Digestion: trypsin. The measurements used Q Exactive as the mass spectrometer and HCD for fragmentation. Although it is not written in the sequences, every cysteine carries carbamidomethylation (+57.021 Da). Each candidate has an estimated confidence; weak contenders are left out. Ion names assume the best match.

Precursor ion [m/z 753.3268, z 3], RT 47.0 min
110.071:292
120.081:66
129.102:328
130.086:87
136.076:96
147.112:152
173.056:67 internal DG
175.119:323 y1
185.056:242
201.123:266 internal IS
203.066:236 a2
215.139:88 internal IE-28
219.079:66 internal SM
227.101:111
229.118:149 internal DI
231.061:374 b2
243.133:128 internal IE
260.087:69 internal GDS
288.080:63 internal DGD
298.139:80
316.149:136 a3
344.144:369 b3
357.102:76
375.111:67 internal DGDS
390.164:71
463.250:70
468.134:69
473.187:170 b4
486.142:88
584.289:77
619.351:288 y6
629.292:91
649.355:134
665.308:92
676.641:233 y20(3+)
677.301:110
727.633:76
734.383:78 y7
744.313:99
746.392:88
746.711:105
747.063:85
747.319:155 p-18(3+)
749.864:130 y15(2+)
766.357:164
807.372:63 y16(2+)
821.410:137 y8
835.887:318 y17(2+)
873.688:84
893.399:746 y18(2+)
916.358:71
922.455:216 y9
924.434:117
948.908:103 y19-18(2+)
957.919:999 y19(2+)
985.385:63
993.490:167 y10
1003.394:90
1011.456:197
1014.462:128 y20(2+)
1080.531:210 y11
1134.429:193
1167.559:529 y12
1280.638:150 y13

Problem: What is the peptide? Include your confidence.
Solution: DDIEDGDSMISSATSDTGSAKR
Match confidence: confident